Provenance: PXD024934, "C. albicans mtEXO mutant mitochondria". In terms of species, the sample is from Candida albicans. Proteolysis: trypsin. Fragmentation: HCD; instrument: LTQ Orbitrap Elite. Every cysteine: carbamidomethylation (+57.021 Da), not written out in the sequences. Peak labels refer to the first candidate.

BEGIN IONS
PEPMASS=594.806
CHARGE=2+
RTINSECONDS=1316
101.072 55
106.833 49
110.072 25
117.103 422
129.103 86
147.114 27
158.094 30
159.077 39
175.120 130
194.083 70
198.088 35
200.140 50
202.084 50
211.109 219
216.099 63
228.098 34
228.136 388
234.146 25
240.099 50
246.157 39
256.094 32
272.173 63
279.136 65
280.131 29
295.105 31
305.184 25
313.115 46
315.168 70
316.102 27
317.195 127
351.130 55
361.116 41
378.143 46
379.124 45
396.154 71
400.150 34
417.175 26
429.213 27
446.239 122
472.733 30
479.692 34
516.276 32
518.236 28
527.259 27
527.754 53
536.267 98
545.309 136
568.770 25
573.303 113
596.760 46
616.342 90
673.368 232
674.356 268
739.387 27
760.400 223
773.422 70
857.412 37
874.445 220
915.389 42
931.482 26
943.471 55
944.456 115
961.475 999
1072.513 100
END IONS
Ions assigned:
ion	m/z
y1	175.120
y2	246.157
y3	317.195
y4	446.239
y5	545.309
y6	616.342
y7	673.368
y8	760.400
y9	874.445
y10	961.475
b2	228.136
b3	315.168
b4	429.213
y1-NH3	158.094
y9-NH3	857.412
y10-H2O	943.471
y10-NH3	944.456
y10-NH3 2+	472.733
y11-NH3	1072.513
y11-H2O 2+	536.267
b2-NH3	211.109
a2	200.140
int. QS-H2O	198.088
int. SN	202.084
int. QS	216.099
int. QSNS	417.175
Q immonium	101.072
Putative peptide: VQSNSGAVEAAR
Confidence: 99%
Chemical formula: C47H81N17O19
Calculated mass: 1187.5895 Da
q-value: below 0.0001
From protein: VHS domain-containing protein (CAALFM_C209710CA, A0A1D8PIJ4)
Position in protein: 45-56
Protein's organism: Candida albicans
Observed mass: 1187.597 Da